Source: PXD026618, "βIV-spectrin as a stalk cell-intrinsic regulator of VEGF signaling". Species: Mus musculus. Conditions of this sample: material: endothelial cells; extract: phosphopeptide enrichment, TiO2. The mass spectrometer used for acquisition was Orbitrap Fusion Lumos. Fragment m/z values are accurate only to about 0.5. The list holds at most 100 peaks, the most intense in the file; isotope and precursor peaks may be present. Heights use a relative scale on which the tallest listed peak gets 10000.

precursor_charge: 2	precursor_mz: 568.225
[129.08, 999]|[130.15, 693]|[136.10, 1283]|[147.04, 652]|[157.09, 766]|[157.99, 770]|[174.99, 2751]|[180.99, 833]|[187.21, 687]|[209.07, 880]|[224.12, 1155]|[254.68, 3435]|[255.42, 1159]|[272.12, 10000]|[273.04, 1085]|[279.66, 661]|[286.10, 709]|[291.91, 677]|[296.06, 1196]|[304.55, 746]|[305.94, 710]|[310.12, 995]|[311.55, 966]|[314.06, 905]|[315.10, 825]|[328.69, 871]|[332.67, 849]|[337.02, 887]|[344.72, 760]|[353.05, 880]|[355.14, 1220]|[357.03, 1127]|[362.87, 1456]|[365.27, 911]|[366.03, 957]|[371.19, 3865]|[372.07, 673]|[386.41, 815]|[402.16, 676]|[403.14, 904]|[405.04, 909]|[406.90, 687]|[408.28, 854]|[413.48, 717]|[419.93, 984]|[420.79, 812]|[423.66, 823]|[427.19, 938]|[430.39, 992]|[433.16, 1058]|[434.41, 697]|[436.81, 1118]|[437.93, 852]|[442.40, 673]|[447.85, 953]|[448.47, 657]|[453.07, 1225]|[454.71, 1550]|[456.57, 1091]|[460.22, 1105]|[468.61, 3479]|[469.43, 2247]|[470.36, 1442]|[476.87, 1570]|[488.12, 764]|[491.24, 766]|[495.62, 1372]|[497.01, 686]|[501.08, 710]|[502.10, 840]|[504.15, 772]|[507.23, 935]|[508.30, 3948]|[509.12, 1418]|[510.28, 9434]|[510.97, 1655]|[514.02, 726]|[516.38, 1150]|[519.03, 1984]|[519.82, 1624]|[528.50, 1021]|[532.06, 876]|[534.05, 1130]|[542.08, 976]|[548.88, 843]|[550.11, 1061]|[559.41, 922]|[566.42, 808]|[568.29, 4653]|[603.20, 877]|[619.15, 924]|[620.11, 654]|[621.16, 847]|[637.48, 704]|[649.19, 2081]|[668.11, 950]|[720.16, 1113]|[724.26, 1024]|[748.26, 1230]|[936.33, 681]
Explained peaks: 174.99 -> y1 +R | 272.12 -> y2 +P | 371.19 -> y3 +V | 508.30 -> y4 +H | 254.68 -> y4++ | 637.48 -> y5 +E | 724.26 -> y6 +S | 362.87 -> y6++ | 157.09 -> y1-H2O | 157.99 -> y1-NH3 | 491.24 -> y4-NH3 | 314.06 -> b3-H3PO4 | 559.41 -> p-H2O++ | 372.07 -> y3 isotope | 509.12 -> y4 isotope
Peptide matches:
#1 ES(ph)DSEHVPR (85%)
#2 ESDS(ph)EHVPR (15%)
The doubt is over which residue is modified.
Chemical formula: C42H67N14O21P | Calculated mass: 1134.4343 Da | Explained intensity: 25% | Cleavages seen: 6 of 8 | Protein's organism: Mus musculus | Order not shown by the fragments: E1-D3